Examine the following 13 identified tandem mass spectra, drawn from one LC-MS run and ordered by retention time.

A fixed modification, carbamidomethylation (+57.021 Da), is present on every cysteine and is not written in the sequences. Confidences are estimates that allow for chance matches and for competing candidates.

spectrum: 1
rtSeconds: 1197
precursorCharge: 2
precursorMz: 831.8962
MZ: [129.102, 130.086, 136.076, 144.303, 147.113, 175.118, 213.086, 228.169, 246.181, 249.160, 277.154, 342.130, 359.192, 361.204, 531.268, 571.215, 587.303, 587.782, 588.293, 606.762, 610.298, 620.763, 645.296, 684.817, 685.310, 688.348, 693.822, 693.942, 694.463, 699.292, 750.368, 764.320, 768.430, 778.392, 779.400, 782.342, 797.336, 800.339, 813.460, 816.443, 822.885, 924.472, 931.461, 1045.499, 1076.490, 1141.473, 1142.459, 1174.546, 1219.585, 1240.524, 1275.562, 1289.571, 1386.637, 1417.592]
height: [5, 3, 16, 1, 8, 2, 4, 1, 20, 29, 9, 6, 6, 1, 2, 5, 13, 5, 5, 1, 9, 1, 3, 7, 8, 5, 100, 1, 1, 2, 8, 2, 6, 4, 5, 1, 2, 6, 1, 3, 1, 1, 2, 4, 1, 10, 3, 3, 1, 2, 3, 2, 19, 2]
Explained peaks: 129.102 [y(1)-H2O]; 130.086 [y(1)-NH3]; 136.076 [Y immonium]; 147.113 [y(1)]; 213.086 [internal-PD]; 228.169 [y(2)-H2O]; 246.181 [y(2)]; 249.160 [a(2)]; 277.154 [b(2)]; 342.130 [internal-PDE]; 361.204 [y(3)]; 587.303 [y(5)]; 587.782 [y(10) 2+]; 645.296 [y(11) 2+]; 684.817 [y(12)-H2O 2+]; 685.310 [y(12)-NH3 2+]; 688.348 [y(6)]; 693.822 [y(12) 2+]; 699.292 [internal-PDENDK]; 750.368 [y(13) 2+]; 816.443 [y(7)]; 822.885 [precursor-H2O 2+]; 931.461 [y(8)]; 1045.499 [y(9)]; 1076.490 [b(9)]; 1174.546 [y(10)]; 1289.571 [y(11)]; 1386.637 [y(12)]; 1417.592 [b(12)]
Putative IDs:
1. YLPDENDKTPEDVK	99%
Calculated mass: 1661.7784 Da
Error: -0.4 ppm
Share of listed intensity explained: 78%
Source protein: Lipid storage droplets surface-binding protein 1 (PSYICH_LOCUS9764, A0A9P0D0J3)

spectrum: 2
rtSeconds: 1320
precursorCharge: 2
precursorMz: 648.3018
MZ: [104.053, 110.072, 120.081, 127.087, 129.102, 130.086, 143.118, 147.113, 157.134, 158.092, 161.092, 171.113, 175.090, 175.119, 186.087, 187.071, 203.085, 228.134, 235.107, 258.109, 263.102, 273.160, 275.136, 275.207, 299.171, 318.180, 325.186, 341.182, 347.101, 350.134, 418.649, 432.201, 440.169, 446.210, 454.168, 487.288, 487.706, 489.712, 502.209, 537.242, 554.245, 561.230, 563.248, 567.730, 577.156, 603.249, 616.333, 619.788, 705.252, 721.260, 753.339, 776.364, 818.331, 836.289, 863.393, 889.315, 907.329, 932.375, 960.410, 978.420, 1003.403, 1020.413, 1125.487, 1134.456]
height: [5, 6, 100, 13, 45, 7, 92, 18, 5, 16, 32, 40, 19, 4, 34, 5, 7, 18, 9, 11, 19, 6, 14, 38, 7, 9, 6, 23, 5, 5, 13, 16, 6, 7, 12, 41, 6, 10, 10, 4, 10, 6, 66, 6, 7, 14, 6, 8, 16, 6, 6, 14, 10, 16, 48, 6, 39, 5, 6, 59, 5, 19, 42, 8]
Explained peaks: 120.081 [F immonium]; 129.102 [y(1)-H2O]; 130.086 [y(1)-NH3]; 143.118 [a(2)]; 147.113 [y(1)]; 171.113 [b(2)]; 235.107 [internal-FD-CO]; 263.102 [internal-FD]; 275.207 [y(2)]; 318.180 [b(3)]; 341.182 [internal-PDK]; 350.134 [internal-FDS]; 432.201 [y(7) 2+]; 487.288 [y(4)]; 489.712 [y(8) 2+]; 554.245 [y(9)-H2O 2+]; 563.248 [y(9) 2+]; 616.333 [y(5)]; 619.788 [y(10) 2+]; 776.364 [y(6)]; 863.393 [y(7)]; 960.410 [y(8)-H2O]; 978.420 [y(8)]; 1125.487 [y(9)]
Putative IDs:
1. GLFDSCEPDKK	99%
Calculated mass: 1294.5864 Da
Error: +2.1 ppm
Share of listed intensity explained: 62%
Source protein: Mitochondrial cytochrome c oxidase subunit VIc/VIIs domain-containing protein (PSYICH_LOCUS12543, A0A9P0D9A0)
Probable co-eluting peptide: AMKDDCDALNAA, 2+, precursor 647.77. Ions: 161.092 [y(2)]; 203.085 [b(2)]; 275.136 [y(3)]; 446.210 [b(4)]; 561.230 [b(5)]; 721.260 [b(6)]; 836.289 [b(7)]; 907.329 [b(8)]; 1020.413 [b(9)]; 1134.456 [b(10)]

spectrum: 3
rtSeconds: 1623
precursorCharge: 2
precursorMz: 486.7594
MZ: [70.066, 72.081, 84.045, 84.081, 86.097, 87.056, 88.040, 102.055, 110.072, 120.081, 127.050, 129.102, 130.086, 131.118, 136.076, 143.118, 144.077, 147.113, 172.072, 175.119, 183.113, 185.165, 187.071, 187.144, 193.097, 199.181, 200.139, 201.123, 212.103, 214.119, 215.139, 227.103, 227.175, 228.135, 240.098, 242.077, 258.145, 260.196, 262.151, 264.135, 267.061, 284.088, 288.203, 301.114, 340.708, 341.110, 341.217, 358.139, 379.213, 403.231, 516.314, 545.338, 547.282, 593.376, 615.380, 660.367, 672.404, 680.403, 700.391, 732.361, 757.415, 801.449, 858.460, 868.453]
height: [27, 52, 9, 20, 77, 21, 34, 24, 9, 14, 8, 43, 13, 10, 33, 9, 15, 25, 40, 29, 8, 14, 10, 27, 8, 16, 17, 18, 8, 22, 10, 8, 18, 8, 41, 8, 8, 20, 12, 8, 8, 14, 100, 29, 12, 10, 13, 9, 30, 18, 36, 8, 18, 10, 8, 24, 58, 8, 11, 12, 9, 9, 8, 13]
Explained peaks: 72.081 [V immonium]; 84.045 [E-H2O immonium]; 86.097 [L/I immonium]; 87.056 [a(1)]; 88.040 [D immonium]; 102.055 [E immonium]; 144.077 [a(2)]; 172.072 [b(2)]; 175.119 [y(1)]; 187.071 [internal-GE]; 284.088 [b(3)-NH3]; 288.203 [y(2)]; 301.114 [b(3)]; 341.110 [b(4)-NH3]; 358.139 [b(4)]; 403.231 [y(3)]; 516.314 [y(4)]; 615.380 [y(5)]; 672.404 [y(6)]; 801.449 [y(7)]; 858.460 [y(8)]
Putative IDs:
1. NGEGVIDIR	99%
Calculated mass: 971.5036 Da
Error: +0.7 ppm
Share of listed intensity explained: 48%
Source protein: Phenoloxidase-activating factor 2 (PSYICH_LOCUS8850, A0A9P0GAW6)

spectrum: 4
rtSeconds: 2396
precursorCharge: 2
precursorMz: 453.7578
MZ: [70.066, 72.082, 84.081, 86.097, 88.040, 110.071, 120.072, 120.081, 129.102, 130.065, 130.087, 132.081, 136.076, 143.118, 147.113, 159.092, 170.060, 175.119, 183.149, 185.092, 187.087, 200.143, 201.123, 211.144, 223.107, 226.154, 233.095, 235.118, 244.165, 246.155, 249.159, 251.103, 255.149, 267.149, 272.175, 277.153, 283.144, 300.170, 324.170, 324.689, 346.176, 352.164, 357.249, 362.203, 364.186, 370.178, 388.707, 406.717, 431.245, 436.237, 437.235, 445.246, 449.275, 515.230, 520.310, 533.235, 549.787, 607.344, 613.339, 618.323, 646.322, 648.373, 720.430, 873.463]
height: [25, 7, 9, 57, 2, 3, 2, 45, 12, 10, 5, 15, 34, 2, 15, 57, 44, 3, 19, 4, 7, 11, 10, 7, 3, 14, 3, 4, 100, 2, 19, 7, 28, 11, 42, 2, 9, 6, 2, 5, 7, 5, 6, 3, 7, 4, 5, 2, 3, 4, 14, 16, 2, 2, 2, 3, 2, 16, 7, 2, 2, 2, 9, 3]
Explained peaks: 70.066 [P immonium]; 84.081 [K-NH3 immonium]; 86.097 [L/I immonium]; 129.102 [y(1)-H2O]; 130.087 [y(1)-NH3]; 136.076 [Y immonium]; 147.113 [y(1)]; 159.092 [W immonium]; 183.149 [internal-IP-CO]; 201.123 [internal-LS]; 211.144 [internal-IP]; 223.107 [internal-SY-CO]; 226.154 [y(2)-H2O]; 244.165 [y(2)]; 249.159 [internal-YI-CO]; 251.103 [internal-SY]; 272.175 [a(2)]; 277.153 [internal-YI]; 300.170 [b(2)]; 346.176 [internal-LSY-H2O]; 357.249 [y(3)]; 364.186 [internal-LSY]; 445.246 [precursor-NH3 2+]; 520.310 [y(4)]; 607.344 [y(5)]; 720.430 [y(6)]
Putative IDs:
1. WLSYIPK	99%
Calculated mass: 905.5011 Da
Error: -0.0 ppm
Share of listed intensity explained: 64%
Source protein: Acetyl-CoA carboxylase (PSYICH_LOCUS350, A0A9P0CJ11)

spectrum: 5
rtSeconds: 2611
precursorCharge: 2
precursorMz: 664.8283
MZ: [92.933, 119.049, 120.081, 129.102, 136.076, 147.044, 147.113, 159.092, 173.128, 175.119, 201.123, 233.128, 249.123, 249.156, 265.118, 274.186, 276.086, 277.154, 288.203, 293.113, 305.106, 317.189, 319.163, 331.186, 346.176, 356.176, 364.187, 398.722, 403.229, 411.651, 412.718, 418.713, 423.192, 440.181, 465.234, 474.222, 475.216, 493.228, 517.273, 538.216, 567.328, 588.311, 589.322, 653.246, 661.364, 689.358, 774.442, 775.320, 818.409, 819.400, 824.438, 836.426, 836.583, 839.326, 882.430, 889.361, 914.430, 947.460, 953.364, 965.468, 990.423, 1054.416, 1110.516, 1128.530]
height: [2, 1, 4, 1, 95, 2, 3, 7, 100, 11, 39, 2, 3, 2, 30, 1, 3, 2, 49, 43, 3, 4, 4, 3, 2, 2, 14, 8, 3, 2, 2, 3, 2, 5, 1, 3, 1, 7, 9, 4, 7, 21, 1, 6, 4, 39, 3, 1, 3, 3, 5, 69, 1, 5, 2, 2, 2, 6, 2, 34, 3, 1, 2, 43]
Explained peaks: 120.081 [F immonium]; 136.076 [Y immonium]; 173.128 [a(2)]; 175.119 [y(1)]; 201.123 [b(2)]; 249.123 [internal-FT]; 265.118 [internal-YE-CO]; 277.154 [internal-IY]; 288.203 [y(2)]; 293.113 [internal-YE]; 346.176 [b(3)-H2O]; 364.187 [b(3)]; 403.229 [y(3)]; 418.713 [y(7) 2+]; 440.181 [internal-YEF]; 465.234 [a(4)]; 475.216 [b(4)-H2O]; 493.228 [b(4)]; 517.273 [y(4)]; 588.311 [y(5)]; 689.358 [y(6)]; 818.409 [y(7)-H2O]; 819.400 [y(7)-NH3]; 836.426 [y(7)]; 947.460 [y(8)-H2O]; 965.468 [y(8)]; 1110.516 [y(9)-H2O]; 1128.530 [y(9)]
Putative IDs:
1. SIYEFTANDIR	99%
Calculated mass: 1327.6408 Da
Error: +0.9 ppm
Share of listed intensity explained: 86%
Source protein: Glutathione peroxidase (PSYICH_LOCUS2376, A0A9P0CMV6)

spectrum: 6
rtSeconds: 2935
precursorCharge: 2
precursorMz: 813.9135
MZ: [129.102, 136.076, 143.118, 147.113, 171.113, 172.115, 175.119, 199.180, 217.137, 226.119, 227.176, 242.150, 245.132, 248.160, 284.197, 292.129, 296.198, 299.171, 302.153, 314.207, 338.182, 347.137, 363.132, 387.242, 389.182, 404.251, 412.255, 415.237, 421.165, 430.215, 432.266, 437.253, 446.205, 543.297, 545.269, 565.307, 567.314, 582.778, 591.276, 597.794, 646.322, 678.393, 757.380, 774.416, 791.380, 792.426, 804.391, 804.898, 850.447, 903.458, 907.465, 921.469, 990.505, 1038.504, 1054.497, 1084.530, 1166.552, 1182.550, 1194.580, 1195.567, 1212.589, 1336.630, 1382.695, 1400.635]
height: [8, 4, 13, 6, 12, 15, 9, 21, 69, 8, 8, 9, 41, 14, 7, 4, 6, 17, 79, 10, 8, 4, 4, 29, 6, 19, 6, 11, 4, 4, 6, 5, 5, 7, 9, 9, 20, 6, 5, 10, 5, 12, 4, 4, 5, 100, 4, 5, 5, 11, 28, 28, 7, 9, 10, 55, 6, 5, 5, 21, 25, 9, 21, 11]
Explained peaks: 129.102 [y(1)-H2O]; 136.076 [Y immonium]; 143.118 [internal-LG-CO]; 147.113 [y(1)]; 171.113 [internal-LG]; 217.137 [a(2)]; 226.119 [internal-PQ]; 242.150 [internal-LQ]; 245.132 [b(2)]; 248.160 [y(2)]; 284.197 [internal-LGL]; 292.129 [internal-QY]; 299.171 [internal-GLQ]; 302.153 [b(3)]; 387.242 [a(4)]; 389.182 [internal-PQY]; 404.251 [y(4)]; 412.255 [internal-LGLQ]; 415.237 [b(4)]; 446.205 [internal-PQYG]; 543.297 [b(5)]; 545.269 [internal-PQYGV]; 567.314 [y(5)]; 597.794 [y(10)-H2O 2+]; 646.322 [internal-PQYGVT]; 774.416 [y(7)-H2O]; 792.426 [y(7)]; 903.458 [y(8)-H2O]; 921.469 [y(8)]; 1084.530 [y(9)]; 1194.580 [y(10)-H2O]; 1195.567 [y(10)-NH3]; 1212.589 [y(10)]; 1382.695 [y(12)]
Putative IDs:
1. MLGLQYEPQYGVTK	99%
Calculated mass: 1625.8123 Da
Error: +0.1 ppm
Share of listed intensity explained: 74%
Source protein: Uncharacterized protein (PSYICH_LOCUS9591, A0A9P0GGQ3)
Probable co-eluting peptide: IISMQM(ox)GGDLGAVYR, 2+, precursor 813.90. Ions: 175.119 [y(1)]; 227.176 [b(2)]; 314.207 [b(3)]; 338.182 [y(2)]; 437.253 [y(3)]; 565.307 [y(5)]; 678.393 [y(6)]; 850.447 [y(8)]; 907.465 [y(9)]; 1054.497 [y(10)]; 1182.550 [y(11)]; 1400.635 [y(13)]

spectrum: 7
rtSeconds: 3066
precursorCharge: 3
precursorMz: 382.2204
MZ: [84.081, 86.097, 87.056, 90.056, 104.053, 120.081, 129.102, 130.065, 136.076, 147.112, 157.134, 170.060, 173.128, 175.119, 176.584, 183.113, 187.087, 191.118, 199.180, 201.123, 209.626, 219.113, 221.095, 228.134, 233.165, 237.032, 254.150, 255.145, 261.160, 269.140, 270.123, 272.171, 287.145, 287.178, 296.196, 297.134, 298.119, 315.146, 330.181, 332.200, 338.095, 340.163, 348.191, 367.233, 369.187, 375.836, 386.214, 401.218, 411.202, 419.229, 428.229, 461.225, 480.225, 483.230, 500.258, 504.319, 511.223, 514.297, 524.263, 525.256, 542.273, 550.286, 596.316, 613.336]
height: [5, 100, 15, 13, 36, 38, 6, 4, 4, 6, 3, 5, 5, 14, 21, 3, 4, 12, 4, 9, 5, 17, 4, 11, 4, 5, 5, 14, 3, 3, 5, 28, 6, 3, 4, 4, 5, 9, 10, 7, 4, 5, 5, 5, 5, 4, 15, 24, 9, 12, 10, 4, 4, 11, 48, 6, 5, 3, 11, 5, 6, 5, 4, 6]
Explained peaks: 86.097 [L/I immonium]; 87.056 [N immonium]; 120.081 [F immonium]; 173.128 [internal-LS-CO]; 175.119 [y(1)]; 183.113 [internal-LS-H2O]; 191.118 [a(2)]; 201.123 [internal-LS]; 219.113 [b(2)]; 228.134 [internal-LN]; 255.145 [y(2)-NH3]; 272.171 [y(2)]; 332.200 [b(3)]; 369.187 [y(3)-NH3]; 386.214 [y(3)]; 401.218 [b(4)-H2O]; 419.229 [b(4)]; 483.230 [y(4)-NH3]; 500.258 [y(4)]; 514.297 [b(5)-H2O]; 596.316 [y(5)-NH3]; 613.336 [y(5)]
Putative IDs:
1. FALSLLNNPR	99%
Calculated mass: 1143.6400 Da
Error: -0.6 ppm
Share of listed intensity explained: 59%
Source protein: Apolipophorin (PSYICH_LOCUS3168, A0A9P0CET2)

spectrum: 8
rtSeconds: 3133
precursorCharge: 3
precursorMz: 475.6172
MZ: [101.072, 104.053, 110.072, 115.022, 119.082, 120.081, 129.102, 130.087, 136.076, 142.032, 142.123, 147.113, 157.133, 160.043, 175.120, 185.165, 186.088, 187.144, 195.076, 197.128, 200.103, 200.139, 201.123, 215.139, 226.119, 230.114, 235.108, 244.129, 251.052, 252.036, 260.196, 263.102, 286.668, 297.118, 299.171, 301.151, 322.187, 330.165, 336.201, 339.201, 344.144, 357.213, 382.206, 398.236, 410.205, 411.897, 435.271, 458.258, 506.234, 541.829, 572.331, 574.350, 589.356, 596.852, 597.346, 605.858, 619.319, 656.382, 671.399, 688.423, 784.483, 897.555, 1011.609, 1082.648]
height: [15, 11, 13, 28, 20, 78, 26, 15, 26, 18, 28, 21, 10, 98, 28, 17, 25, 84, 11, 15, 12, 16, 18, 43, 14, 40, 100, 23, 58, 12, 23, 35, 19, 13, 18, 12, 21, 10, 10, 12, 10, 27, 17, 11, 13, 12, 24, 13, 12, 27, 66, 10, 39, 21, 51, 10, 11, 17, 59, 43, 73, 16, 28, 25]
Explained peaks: 101.072 [Q immonium]; 110.072 [H immonium]; 120.081 [F immonium]; 175.120 [y(1)]; 186.088 [internal-AN]; 187.144 [a(2)]; 197.128 [b(2)-H2O]; 200.103 [internal-QA]; 215.139 [b(2)]; 230.114 [internal-TQ]; 286.668 [y(4) 2+]; 299.171 [internal-ANI]; 301.151 [internal-TQA]; 322.187 [y(2)]; 336.201 [y(5) 2+]; 435.271 [y(3)]; 541.829 [y(9) 2+]; 572.331 [y(4)]; 597.346 [y(10)-NH3 2+]; 605.858 [y(10) 2+]; 656.382 [y(11) 2+]; 671.399 [y(5)]; 784.483 [y(6)]; 1011.609 [y(8)]; 1082.648 [y(9)]
Putative IDs:
1. ITQANILVHIFR	99%
Calculated mass: 1423.8300 Da
Error: -0.1 ppm
Share of listed intensity explained: 47%
Source protein: Uncharacterized protein (PSYICH_LOCUS1702, A0A9P0CBI3)

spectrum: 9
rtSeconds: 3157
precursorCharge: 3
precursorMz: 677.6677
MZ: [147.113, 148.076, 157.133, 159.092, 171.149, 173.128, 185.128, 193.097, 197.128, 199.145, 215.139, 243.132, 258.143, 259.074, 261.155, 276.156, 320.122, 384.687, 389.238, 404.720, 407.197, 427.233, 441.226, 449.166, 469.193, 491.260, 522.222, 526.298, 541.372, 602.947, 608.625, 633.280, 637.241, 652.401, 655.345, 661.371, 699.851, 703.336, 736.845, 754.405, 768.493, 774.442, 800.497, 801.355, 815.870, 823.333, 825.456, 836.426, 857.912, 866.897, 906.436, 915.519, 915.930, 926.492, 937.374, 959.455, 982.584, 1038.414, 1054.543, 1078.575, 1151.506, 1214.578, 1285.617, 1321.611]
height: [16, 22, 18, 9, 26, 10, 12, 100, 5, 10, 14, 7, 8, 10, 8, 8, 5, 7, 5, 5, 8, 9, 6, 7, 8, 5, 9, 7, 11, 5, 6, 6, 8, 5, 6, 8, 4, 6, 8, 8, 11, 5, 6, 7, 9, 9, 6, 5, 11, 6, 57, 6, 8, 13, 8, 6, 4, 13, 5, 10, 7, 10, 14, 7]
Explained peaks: 147.113 [y(1)]; 157.133 [a(2)]; 185.128 [b(2)]; 258.143 [y(2)-H2O]; 276.156 [y(2)]; 320.122 [internal-DGF]; 389.238 [y(3)]; 404.720 [y(7)-NH3 2+]; 449.166 [internal-DGFE]; 526.298 [y(4)]; 633.280 [b(6)]; 655.345 [y(5)]; 699.851 [y(12) 2+]; 754.405 [y(6)]; 825.456 [y(7)]; 857.912 [y(15)-NH3 2+]; 926.492 [y(8)]; 959.455 [y(17) 2+]; 1054.543 [y(9)]; 1214.578 [y(10)]; 1285.617 [y(11)]
Putative IDs:
1. IADGFELACQTAVEHLEK	99%
Calculated mass: 2029.9779 Da
Error: +1.7 ppm
Share of listed intensity explained: 26%
Source protein: T-complex protein 1 subunit epsilon (PSYICH_LOCUS14974, A0A9P0GH00)

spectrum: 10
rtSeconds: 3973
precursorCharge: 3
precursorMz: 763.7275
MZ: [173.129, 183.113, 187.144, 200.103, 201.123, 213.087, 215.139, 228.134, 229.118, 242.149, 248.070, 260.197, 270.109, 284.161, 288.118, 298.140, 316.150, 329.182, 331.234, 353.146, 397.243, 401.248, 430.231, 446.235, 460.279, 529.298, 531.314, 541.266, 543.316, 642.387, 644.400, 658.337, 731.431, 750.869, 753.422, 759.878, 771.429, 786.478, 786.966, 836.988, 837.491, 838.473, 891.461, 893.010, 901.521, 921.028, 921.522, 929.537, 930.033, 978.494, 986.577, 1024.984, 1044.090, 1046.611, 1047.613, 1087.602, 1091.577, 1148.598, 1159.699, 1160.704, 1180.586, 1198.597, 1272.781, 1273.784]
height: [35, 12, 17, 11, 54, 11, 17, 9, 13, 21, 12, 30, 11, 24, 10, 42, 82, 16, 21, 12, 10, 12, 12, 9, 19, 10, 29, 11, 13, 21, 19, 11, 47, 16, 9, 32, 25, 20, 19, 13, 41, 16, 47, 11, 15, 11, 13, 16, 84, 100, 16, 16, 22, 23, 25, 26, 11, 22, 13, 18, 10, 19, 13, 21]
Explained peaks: 187.144 [a(2)]; 215.139 [b(2)]; 260.197 [y(2)]; 270.109 [internal-PDG]; 284.161 [b(3)-H2O]; 329.182 [internal-SLQ]; 331.234 [y(3)]; 397.243 [b(4)-H2O]; 430.231 [internal-TSLQ]; 446.235 [y(8) 2+]; 460.279 [y(4)]; 531.314 [y(5)]; 541.266 [internal-PDGTGL]; 543.316 [b(5)]; 642.387 [b(6)]; 644.400 [y(6)]; 731.431 [y(7)]; 750.869 [y(15)-H2O 2+]; 753.422 [b(7)-H2O]; 759.878 [y(15) 2+]; 771.429 [b(7)]; 891.461 [y(8)]; 978.494 [y(9)]; 1091.577 [y(10)]; 1148.598 [y(11)]; 1180.586 [b(12)-H2O]; 1198.597 [b(12)]
Putative IDs:
1. ITSLQVEPDGTGLSCSLAEAIK	99%
Calculated mass: 2288.1570 Da
Error: +1.6 ppm
Share of listed intensity explained: 43%
Source protein: Peroxiredoxin-5 (PSYICH_LOCUS14510, A0A9P0D5G5)

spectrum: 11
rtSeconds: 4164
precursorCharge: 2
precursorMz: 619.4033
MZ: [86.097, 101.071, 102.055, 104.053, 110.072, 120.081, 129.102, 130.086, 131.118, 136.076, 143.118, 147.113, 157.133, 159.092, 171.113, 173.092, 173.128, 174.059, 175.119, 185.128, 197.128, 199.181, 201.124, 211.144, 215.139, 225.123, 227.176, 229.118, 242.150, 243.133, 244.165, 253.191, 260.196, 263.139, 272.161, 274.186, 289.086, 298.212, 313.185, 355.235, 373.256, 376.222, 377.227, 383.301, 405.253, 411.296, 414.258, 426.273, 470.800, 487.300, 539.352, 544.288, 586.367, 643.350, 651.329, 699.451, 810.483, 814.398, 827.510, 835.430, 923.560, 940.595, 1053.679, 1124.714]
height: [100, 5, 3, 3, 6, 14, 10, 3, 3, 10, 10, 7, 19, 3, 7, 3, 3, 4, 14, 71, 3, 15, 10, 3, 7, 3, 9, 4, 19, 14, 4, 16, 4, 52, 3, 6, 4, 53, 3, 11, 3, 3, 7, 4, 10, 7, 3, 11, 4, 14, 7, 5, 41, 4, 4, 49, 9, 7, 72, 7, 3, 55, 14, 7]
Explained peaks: 86.097 [L/I immonium]; 101.071 [Q immonium]; 157.133 [a(2)]; 175.119 [y(1)]; 185.128 [b(2)]; 199.181 [internal-IL-CO]; 227.176 [internal-IL]; 242.150 [internal-LQ]; 274.186 [y(2)]; 298.212 [b(3)]; 313.185 [internal-VNV]; 355.235 [internal-ILQ]; 373.256 [y(3)]; 383.301 [a(4)]; 411.296 [b(4)]; 414.258 [y(7) 2+]; 426.273 [internal-AILQ]; 470.800 [y(8) 2+]; 487.300 [y(4)]; 539.352 [b(5)]; 586.367 [y(5)]; 699.451 [y(6)]; 810.483 [y(7)-NH3]; 827.510 [y(7)]; 923.560 [y(8)-NH3]; 940.595 [y(8)]; 1053.679 [y(9)]; 1124.714 [y(10)]
Putative IDs:
1. IAILQIVNVVR	99%
Calculated mass: 1236.7918 Da
Error: +0.2 ppm
Share of listed intensity explained: 70%
Source protein: Uncharacterized protein (PSYICH_LOCUS1471, A0A9P0G809)

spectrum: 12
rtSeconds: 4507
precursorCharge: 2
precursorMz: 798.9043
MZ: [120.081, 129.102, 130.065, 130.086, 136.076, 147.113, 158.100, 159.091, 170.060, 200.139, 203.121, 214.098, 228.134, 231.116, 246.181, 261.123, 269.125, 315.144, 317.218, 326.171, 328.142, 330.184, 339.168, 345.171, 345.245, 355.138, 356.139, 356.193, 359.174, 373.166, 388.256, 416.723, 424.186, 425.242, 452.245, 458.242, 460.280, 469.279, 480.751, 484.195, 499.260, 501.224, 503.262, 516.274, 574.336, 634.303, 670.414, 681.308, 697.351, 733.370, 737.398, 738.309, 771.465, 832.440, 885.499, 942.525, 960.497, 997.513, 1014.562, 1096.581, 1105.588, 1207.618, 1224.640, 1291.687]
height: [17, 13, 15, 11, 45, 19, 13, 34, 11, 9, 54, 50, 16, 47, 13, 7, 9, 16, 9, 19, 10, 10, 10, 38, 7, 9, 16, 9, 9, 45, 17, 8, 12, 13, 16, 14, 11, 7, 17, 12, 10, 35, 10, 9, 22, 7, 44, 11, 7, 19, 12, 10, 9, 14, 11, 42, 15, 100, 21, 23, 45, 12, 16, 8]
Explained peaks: 129.102 [y(1)-H2O]; 130.086 [y(1)-NH3]; 136.076 [Y immonium]; 147.113 [y(1)]; 159.091 [W immonium]; 315.144 [internal-WAG]; 317.218 [y(3)]; 345.171 [a(2)]; 373.166 [b(2)]; 388.256 [y(4)]; 424.186 [internal-PYY]; 484.195 [b(3)-NH3]; 499.260 [y(8) 2+]; 501.224 [b(3)]; 574.336 [y(5)]; 697.351 [b(5)]; 737.398 [y(6)]; 997.513 [y(8)]; 1096.581 [y(9)]; 1207.618 [y(10)-NH3]; 1224.640 [y(10)]
Putative IDs:
1. WWQVPYYWAGIK	99%
Calculated mass: 1595.7925 Da
Error: +1.0 ppm
Share of listed intensity explained: 41%
Source protein: Glycerol-3-phosphate dehydrogenase (PSYICH_LOCUS5953, A0A9P0CNW8)

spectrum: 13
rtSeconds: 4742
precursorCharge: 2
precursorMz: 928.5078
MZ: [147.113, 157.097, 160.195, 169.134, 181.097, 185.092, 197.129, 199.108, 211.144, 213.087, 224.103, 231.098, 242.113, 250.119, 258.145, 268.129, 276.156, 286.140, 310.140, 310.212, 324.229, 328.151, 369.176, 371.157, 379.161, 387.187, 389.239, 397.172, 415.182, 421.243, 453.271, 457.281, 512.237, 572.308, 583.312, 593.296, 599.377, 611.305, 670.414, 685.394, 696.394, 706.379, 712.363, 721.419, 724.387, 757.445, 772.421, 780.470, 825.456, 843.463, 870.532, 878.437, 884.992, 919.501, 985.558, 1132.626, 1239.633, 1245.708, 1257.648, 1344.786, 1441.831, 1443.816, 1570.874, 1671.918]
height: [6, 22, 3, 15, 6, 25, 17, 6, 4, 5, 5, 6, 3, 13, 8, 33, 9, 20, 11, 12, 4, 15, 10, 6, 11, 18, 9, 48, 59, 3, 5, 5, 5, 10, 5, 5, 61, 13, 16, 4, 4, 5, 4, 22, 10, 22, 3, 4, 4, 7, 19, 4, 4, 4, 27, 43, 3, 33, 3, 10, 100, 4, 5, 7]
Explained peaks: 147.113 [y(1)]; 157.097 [a(2)]; 169.134 [internal-PV-CO]; 181.097 [internal-PT-H2O]; 185.092 [b(2)]; 197.129 [internal-PV]; 199.108 [internal-PT]; 211.144 [internal-PL]; 213.087 [internal-TE-H2O]; 231.098 [internal-TE]; 258.145 [a(3)]; 268.129 [b(3)-H2O]; 276.156 [y(2)]; 286.140 [b(3)]; 310.140 [internal-PTE-H2O]; 310.212 [internal-PVL]; 324.229 [internal-PLL]; 328.151 [internal-PTE]; 387.187 [a(4)]; 389.239 [y(3)]; 397.172 [b(4)-H2O]; 415.182 [b(4)]; 453.271 [internal-PLLE]; 457.281 [internal-PVLF]; 512.237 [b(5)]; 572.308 [internal-PVLFD]; 583.312 [a(6)]; 593.296 [b(6)-H2O]; 599.377 [y(5)]; 611.305 [b(6)]; 670.414 [y(6)]; 685.394 [internal-PVLFDL]; 696.394 [a(7)]; 706.379 [b(7)-H2O]; 721.419 [y(13) 2+]; 724.387 [b(7)]; 757.445 [y(7)]; 870.532 [y(8)]; 884.992 [y(16) 2+]; 919.501 [precursor-H2O 2+]; 985.558 [y(9)]; 1132.626 [y(10)]; 1239.633 [b(12)-H2O]; 1245.708 [y(11)]; 1257.648 [b(12)]; 1344.786 [y(12)]; 1441.831 [y(13)]; 1570.874 [y(14)]; 1671.918 [y(15)]
Putative IDs:
1. SPTEPVLFDLSAPLLEK	99%
Calculated mass: 1854.9979 Da
Error: +1.7 ppm
Share of listed intensity explained: 91%
Source protein: Uncharacterized protein (PSYICH_LOCUS10994, A0A9P0D3R4)

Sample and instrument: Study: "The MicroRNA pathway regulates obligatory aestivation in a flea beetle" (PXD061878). Taxonomy: Psylliodes chrysocephalus. Recorded for this sample: material: whole body, adult females (pool of 4). Proteolysis: trypsin. Fragmentation: HCD; instrument: Q Exactive.